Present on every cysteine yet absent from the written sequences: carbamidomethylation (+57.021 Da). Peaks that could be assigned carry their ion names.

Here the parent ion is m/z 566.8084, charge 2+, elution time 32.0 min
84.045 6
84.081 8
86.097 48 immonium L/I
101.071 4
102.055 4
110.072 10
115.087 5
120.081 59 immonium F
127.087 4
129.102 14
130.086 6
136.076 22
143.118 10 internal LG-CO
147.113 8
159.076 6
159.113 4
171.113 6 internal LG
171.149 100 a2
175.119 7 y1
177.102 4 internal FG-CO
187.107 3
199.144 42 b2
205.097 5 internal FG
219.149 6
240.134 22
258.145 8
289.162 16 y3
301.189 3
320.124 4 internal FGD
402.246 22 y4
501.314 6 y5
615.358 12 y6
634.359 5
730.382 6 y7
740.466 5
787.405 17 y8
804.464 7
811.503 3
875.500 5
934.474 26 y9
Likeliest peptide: VVFGDNVLGGR (secure, 99%)
Formula: C50H81N15O15; Matched intensity: 70%; Bond coverage: 8 of 10; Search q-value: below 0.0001; Protein match: Lipoprotein (VSAL_I1297, B6EK32); Protein positions: 34-44; Species: Aliivibrio salmonicida; Measured neutral mass: 1131.602 Da; Residues whose order the peaks leave open: none

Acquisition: The sample originates from Aliivibrio salmonicida LFI1238. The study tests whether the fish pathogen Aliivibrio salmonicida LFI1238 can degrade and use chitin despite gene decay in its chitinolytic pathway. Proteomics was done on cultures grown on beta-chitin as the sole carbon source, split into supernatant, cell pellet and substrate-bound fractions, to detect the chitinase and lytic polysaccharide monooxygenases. The proteins underwent trypsin digestion. Instrument: Q Exactive, HCD.